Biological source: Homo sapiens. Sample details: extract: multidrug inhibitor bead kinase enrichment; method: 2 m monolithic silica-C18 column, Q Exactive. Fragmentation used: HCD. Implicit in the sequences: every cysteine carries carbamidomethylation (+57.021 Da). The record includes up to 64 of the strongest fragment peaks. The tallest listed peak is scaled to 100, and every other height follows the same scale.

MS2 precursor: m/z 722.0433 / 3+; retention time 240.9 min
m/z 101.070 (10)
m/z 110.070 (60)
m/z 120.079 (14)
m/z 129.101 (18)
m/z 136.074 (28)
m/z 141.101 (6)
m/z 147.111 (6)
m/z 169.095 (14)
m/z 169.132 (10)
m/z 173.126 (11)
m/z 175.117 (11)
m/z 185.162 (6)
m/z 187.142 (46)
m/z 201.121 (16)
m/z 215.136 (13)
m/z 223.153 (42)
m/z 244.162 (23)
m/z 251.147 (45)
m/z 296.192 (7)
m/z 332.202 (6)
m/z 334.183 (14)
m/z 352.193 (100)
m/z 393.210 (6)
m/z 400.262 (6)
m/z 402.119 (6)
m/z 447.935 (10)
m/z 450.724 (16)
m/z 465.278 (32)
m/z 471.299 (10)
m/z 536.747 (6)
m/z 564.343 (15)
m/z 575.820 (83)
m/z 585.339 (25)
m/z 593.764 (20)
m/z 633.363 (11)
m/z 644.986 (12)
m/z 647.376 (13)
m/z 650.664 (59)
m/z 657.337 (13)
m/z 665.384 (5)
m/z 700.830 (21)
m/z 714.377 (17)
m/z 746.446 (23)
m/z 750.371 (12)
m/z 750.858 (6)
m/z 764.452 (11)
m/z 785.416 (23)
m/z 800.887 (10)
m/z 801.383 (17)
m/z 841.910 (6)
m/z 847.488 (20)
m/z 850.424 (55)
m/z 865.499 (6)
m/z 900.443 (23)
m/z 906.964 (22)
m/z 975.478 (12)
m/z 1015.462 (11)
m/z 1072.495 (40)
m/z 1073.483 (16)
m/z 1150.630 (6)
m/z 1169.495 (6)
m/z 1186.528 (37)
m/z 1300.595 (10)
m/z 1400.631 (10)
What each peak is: 147.111 y1 +K | 244.162 y2 +P | 400.262 y3 +R | 471.299 y4 +A | 585.339 y5 +N | 714.377 y6 +E | 785.416 y7 +A | 393.210 y7++ | 900.443 y8 +D | 450.724 y8++ | 1015.462 y9 +D | 1072.495 y10 +G | 536.747 y10++ | 1186.528 y11 +N | 593.764 y11++ | 700.830 y13++ +TI | 750.371 y14++ +V | 800.887 y15++ +T | 850.424 y16++ +V | 906.964 y17++ +I | 975.478 y18++ +H | 650.664 y18+++ | 215.136 b2 +TI | 352.193 b3 +H | 465.278 b4 +I | 564.343 b5 +V | 665.384 b6 +T | 764.452 b7 +V | 865.499 b8 +T | 129.101 y1-H2O | 1169.495 y11-NH3 | 841.910 y16-NH3++ | 334.183 b3-H2O | 647.376 b6-H2O | 746.446 b7-H2O | 847.488 b8-H2O | 187.142 a2 | 173.126 int. VT-CO | 201.121 int. VT | 223.153 int. IH-CO | 251.147 int. IH | 402.119 int. NGDD | 110.070 Imm-H | 801.383 y15++ 13C
Proposed sequence: TIHIVTVTINGDDAENARPK (0.99)
Mods: none
Molecular formula: C92H154N28O32
Precursor error: -9.4 ppm
Intensity explained: 77%
Cleavages seen: 18 of 19
Organism: Homo sapiens
Measured neutral mass: 2163.108 Da
Residues the ladder does not order: T1-I2